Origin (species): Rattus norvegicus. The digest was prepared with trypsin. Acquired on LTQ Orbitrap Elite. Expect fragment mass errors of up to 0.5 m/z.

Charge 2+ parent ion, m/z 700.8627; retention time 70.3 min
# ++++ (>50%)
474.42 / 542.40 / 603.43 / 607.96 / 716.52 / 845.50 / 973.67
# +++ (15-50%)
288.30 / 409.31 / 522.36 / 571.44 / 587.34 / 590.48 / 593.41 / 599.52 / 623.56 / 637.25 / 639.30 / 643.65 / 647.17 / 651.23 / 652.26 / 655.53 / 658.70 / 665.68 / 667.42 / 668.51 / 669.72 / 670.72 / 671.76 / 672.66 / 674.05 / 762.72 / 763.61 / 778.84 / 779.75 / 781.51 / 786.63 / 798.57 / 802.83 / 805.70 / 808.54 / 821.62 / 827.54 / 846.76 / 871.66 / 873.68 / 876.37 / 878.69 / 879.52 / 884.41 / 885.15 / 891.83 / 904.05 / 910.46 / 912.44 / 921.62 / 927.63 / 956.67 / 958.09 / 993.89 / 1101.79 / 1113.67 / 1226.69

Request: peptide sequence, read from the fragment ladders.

At charge 2+, a precursor m/z of 700.8627 gives a neutral mass of 1399.711 Da.

Take water plus a proton (19.018) as the start and read the y series from the C-terminus:
y2 288.30: +269.28 = tentatively L/I + R, order unknown
y3 474.42: +186.12 = W
y4 603.43: +129.01 = E
y5 716.52: +113.09 = L/I
y6 845.50: +128.98 = E
y7 973.67: +128.17 = K/Q
y8 1101.79: +128.12 = K/Q
Mass difference, last y ion to MH+: 298.93 = tentatively L/I + W, order unknown

The b series goes from the N-terminus, and its starting value is a proton (1.007):
b(n) 798.57: +797.56 = residues not identified by this step
b(n) 927.63: +129.06 = E
b(n) 1113.67: +186.04 = W
b(n) 1226.69: +113.02 = L/I
The whole peptide (MH+ - H2O) lies 156.02 above the last b ion, matching R

These steps get as far as [298.93](K/Q)(K/Q)ELEWLR, leaving the gaps open. Read L as L or I.

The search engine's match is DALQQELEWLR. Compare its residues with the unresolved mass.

The gap of 298.93 is DAL, calculated 299.148.
The peptide's calculated mass is 1399.710 Da.

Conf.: firm
Matched peaks: y2 +LR (288.30), y3 +W (474.42), y4 +E (603.43), y5 +L (716.52), y6 +E (845.50), y7 +Q (973.67), y8 +Q (1101.79), y9++ +L (607.96), y10++ +A (643.65), b7 (798.57), b8 +E (927.63), b9 +W (1113.67), b10 +L (1226.69), y6-H2O (827.54), b6-H2O (667.42), b6-NH3 (668.51), b7-NH3 (781.51), b8-NH3 (910.46)